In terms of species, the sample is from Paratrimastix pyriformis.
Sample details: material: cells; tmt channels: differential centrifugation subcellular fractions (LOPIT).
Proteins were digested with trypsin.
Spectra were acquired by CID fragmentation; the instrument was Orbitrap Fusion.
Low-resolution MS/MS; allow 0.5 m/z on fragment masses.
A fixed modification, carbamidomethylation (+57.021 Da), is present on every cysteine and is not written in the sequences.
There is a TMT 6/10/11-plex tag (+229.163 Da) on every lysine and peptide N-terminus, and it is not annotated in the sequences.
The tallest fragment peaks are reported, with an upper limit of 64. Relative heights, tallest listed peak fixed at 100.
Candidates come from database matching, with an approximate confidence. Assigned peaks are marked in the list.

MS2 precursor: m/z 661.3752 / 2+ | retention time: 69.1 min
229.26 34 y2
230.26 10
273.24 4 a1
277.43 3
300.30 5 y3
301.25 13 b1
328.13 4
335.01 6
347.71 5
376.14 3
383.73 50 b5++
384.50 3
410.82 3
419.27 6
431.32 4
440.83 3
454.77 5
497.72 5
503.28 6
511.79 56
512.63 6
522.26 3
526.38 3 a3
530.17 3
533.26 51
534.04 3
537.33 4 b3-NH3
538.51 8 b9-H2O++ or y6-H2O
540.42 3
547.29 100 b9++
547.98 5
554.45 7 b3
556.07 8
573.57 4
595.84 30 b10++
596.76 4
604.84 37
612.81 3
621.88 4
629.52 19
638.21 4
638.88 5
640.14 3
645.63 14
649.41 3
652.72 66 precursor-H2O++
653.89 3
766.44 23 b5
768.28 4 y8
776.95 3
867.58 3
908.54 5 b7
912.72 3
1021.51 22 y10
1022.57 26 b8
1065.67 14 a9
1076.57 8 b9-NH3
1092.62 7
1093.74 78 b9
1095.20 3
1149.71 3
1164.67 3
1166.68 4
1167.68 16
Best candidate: APRPDAANAPL
Assignment confidence: firm
Modified residues: only the fixed ones; Protein match: Glycine-rich RNA binding protein (PAPYR_9071, A0ABQ8U990); Protein positions: 437-447; Species: Paratrimastix pyriformis; Termini: one end was not made by the enzyme